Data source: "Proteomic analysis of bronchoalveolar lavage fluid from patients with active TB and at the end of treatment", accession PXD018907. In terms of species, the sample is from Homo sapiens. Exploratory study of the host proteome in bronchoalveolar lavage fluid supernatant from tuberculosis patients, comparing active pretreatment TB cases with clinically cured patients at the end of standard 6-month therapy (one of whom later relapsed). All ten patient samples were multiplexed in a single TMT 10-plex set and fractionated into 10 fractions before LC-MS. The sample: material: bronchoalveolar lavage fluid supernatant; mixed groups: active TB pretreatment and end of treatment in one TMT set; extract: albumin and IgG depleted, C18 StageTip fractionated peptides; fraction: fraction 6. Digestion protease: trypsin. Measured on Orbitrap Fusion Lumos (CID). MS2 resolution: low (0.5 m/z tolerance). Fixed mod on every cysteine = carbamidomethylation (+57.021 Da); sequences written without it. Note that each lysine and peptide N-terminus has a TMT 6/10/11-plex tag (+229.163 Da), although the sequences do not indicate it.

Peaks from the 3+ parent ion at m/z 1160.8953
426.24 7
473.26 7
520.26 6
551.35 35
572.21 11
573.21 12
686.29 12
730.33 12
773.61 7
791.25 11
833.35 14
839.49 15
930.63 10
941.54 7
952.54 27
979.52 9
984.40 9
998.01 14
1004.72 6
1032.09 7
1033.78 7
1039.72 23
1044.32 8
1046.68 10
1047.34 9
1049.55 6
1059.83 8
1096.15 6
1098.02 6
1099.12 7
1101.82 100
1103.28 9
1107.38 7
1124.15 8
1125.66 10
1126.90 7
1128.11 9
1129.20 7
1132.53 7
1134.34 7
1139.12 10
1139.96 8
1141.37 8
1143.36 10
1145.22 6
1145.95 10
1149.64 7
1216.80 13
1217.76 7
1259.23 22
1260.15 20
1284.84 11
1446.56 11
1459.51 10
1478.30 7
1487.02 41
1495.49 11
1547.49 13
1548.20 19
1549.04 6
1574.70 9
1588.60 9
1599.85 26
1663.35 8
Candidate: GVSVGPILSSSASDIFCDNEN[+0.9840]GPNFLFHNR
Estimated probability: 98%
Mods: deamidation on N21
Monoisotopic mass: 3479.6619 Da
Bonds covered: 19 of 29
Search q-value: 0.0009
Organism: Homo sapiens
Order not fixed by the main ion series: G1-V2, G5-I7, S13-D14, F16-C17, N19-E20, P23-N24, H28-R30
Assigned peaks:
426.24 7 y3+
473.26 7 b3+
520.26 6 ?
551.35 35 y9++
572.21 11 b4+
573.21 12 y4+
686.29 12 y5+
730.33 12 y12++
773.61 7 ?
791.25 11 ?
833.35 14 y6+
839.49 15 b7+
930.63 10 ?
941.54 7 y15++
952.54 27 b8+
979.52 9 ?
984.40 9 ?
998.01 14 y16++
1004.72 6 ?
1032.09 7 ?
1033.78 7 ?
1039.72 23 b9+
1044.32 8 y8+
1046.68 10 ?
1047.34 9 ?
1049.55 6 ?
1059.83 8 ?
1096.15 6 ?
1098.02 6 ?
1099.12 7 y18++
1101.82 100 y9+
1103.28 9 ?
1107.38 7 ?
1124.15 8 b20-H2O++
1125.66 10 y19-H2O++
1126.90 7 ?
1128.11 9 ?
1129.20 7 ?
1132.53 7 ?
1134.34 7 y19++
1139.12 10 ?
1139.96 8 ?
1141.37 8 ?
1143.36 10 ?
1145.22 6 ?
1145.95 10 ?
1149.64 7 ?
1216.80 13 y10+
1217.76 7 y10+ M+1
1259.23 22 ?
1260.15 20 ?
1284.84 11 b12+
1446.56 11 ?
1459.51 10 y12+
1478.30 7 ?
1487.02 41 b14+
1495.49 11 ?
1547.49 13 ?
1548.20 19 y28++
1549.04 6 ?
1574.70 9 y13+
1588.60 9 ?
1599.85 26 b15+
1663.35 8 ?